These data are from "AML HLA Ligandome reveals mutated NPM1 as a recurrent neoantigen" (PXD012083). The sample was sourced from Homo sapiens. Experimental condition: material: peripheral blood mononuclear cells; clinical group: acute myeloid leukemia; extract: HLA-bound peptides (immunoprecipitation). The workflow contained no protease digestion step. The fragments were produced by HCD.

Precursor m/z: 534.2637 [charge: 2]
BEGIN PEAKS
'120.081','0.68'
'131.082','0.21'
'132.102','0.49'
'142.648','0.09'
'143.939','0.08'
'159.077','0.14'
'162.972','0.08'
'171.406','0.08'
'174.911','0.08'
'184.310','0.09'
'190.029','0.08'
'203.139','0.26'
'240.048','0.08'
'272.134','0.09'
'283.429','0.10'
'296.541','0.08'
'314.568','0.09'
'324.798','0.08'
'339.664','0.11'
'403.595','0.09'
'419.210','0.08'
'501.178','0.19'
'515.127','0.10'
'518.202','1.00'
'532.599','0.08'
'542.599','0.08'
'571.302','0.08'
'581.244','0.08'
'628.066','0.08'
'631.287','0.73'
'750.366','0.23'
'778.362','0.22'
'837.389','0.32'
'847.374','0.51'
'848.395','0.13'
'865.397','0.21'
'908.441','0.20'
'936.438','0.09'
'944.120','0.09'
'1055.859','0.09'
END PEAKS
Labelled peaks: F immonium at 120.081; internal SA-CO at 131.082; y1 at 132.102; internal SA at 159.077; y2 at 203.139; b2 at 272.134; b4-NH3 at 501.178; b4 at 518.202; b5 at 631.287; a6 at 750.366; b6 at 778.362; a7 at 837.389; b7-H2O at 847.374; b7 at 865.397; b8 at 936.438
Top candidate: DRMDLFSAL
Confidence: 99%
PTMs: none | Chemical formula: C46H74N12O15S | Calculated mass: 1066.5117 Da | Error: +1.0 ppm | Share of listed intensity explained: 70% | Bond coverage: 6 of 8 | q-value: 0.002 | Source protein: (E3-independent) E2 ubiquitin-conjugating enzyme (UBE2O, Q9C0C9) | Location: 980-988 | Taxon: Homo sapiens | Measured neutral mass: 1066.513 Da | Order not fixed by the main ion series: D1-R2, M3-D4